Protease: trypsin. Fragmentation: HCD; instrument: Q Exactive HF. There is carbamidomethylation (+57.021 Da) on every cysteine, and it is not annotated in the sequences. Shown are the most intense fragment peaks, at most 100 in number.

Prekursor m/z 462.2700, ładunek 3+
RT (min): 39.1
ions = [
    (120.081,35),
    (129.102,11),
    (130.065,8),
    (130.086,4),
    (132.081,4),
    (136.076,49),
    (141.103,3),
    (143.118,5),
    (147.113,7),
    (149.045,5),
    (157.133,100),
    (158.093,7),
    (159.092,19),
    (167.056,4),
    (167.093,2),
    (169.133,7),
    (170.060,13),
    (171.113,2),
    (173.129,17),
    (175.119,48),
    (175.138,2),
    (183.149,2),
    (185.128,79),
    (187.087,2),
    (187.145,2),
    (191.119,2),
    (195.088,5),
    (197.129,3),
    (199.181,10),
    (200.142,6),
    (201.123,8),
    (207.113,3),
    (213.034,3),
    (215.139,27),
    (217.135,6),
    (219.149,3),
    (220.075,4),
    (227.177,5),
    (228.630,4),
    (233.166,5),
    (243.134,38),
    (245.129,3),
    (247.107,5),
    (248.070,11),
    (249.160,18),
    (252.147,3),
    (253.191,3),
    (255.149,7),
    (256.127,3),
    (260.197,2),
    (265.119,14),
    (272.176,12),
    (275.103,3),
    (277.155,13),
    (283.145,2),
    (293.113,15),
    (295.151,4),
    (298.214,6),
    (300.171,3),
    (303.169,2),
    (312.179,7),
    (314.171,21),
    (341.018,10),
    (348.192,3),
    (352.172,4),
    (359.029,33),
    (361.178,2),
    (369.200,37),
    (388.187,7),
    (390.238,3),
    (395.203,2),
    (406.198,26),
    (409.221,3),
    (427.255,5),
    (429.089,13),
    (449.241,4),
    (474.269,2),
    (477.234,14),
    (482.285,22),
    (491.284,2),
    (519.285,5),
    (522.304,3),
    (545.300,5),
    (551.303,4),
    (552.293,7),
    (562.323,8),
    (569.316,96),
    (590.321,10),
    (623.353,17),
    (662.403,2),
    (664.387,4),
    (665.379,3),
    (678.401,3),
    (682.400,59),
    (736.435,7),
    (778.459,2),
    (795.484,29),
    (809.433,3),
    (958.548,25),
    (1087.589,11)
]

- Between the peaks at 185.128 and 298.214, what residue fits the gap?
  For a gap of 113.086, the match is leucine or isoleucine (L/I), with residue mass 113.084.

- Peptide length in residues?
  Residue count: 12.

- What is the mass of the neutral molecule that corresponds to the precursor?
  It is 1383.788 Da, since (m/z − 1.00728) × 3 gives that value.

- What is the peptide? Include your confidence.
  #1 IALEYLISLGHR - 0.99

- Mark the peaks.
  Y immonium: 136.076
internal LG-CO: 143.118
a2: 157.133
y1-NH3: 158.093
internal GH-CO: 167.093
internal LG: 171.113
internal IS-CO: 173.129
y1: 175.119
b2: 185.128
internal GH: 195.088
internal LI-CO: 199.181
internal IS: 201.123
internal LE-CO: 215.139
internal LI: 227.177
internal LE: 243.134
internal YL-CO: 249.160
internal EY-CO: 265.119
internal EY-H2O: 275.103
internal YL: 277.155
internal EY: 293.113
y2-NH3: 295.151
b3: 298.214
y2: 312.179
internal ALE: 314.171
y3-NH3: 352.172
y3: 369.200
internal LEY-H2O: 388.187
internal YLI: 390.238
internal SLGH: 395.203
internal LEY: 406.198
b4: 427.255
internal ALEY: 477.234
y4: 482.285
internal LEYL: 519.285
y5-H2O: 551.303
y5-NH3: 552.293
a5: 562.323
y5: 569.316
b5: 590.321
y6-H2O: 664.387
y6-NH3: 665.379
y6: 682.400
y7-NH3: 778.459
y7: 795.484
y8: 958.548
y9: 1087.589

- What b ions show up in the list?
  b2, b3, b4 and b5.